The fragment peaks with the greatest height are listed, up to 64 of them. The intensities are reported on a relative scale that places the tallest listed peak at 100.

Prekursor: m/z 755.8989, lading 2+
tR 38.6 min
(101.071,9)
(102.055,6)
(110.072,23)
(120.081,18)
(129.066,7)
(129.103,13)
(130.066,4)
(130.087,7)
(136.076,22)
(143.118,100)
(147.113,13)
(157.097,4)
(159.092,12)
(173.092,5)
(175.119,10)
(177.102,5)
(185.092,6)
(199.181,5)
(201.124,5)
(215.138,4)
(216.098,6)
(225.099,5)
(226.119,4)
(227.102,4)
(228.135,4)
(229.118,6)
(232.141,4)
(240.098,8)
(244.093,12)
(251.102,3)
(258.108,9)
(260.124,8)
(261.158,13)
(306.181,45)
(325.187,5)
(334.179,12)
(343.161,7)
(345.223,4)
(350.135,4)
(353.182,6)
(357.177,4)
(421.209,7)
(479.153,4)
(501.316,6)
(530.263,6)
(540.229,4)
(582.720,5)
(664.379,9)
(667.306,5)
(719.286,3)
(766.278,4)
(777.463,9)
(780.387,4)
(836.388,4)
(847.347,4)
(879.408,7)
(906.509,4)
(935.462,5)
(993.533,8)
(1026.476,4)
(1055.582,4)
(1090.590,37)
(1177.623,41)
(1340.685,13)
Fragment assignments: 102.055: imm(E), 129.103: GV-28 internal, 136.076: imm(Y), 143.118: a1, 157.097: GV internal, 175.119: y1, 185.092: SP internal, 232.141: y2, 251.102: YS internal, 306.181: a2, 334.179: b2, 345.223: y3, 421.209: b3, 501.316: y5, 664.379: y6, 777.463: y7, 906.509: y8, 993.533: y9, 1090.590: y10, 1177.623: y11, 1340.685: y12
Match: [Carbamidomethyl]-IYSPSELYGVIGR
Confidence: 80%
Neutral mass: 1509.783 Da

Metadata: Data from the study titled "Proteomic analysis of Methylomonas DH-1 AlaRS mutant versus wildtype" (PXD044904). The sample was obtained from Methylomonas sp. Recorded for this sample: strain: DH-1; material: cells; medium: nitrate mineral salts medium with 20% methane. Proteolytic enzyme: trypsin. Fragment spectra were generated by HCD and measured on Q Exactive Plus.